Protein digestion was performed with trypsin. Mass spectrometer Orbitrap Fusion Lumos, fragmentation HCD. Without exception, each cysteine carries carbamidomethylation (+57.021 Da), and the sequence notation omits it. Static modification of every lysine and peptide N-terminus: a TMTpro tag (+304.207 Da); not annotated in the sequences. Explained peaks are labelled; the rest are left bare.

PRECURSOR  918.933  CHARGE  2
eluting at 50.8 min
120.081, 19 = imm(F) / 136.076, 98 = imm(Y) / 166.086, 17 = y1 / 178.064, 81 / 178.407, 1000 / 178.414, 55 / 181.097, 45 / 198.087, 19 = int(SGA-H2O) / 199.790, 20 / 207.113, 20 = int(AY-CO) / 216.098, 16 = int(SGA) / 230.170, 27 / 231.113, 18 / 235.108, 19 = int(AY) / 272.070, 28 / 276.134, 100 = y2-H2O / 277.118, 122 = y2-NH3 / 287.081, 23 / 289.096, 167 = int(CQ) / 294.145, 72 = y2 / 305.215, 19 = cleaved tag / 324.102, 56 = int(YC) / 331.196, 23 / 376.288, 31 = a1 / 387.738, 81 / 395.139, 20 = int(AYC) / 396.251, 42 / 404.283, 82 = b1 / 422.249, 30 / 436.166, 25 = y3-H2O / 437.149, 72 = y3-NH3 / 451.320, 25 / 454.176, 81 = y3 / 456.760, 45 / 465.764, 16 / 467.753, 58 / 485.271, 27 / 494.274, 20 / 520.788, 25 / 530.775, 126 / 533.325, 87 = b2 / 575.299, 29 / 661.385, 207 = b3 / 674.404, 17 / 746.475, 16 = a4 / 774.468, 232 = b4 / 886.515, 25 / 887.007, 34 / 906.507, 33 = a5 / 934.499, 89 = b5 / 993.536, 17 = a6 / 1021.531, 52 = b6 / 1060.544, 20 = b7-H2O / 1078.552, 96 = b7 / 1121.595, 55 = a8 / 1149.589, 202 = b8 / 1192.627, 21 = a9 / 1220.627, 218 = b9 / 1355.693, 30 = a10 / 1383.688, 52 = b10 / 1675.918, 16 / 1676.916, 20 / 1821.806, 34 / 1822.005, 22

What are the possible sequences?
VEQLCSGAAYCQF 0.99

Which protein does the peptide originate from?
Microtubule-associated protein RP/EB family member 2 (MAPRE2, Q15555), residues 78 to 90.

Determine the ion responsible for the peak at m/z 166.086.
What appears at m/z 166.086 is y1, namely the last residue (F), charge 1+.

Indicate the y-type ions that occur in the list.
y1, y2 and y3.

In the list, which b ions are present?
b1, b2, b3, b4, b5, b6, b7, b8, b9 and b10.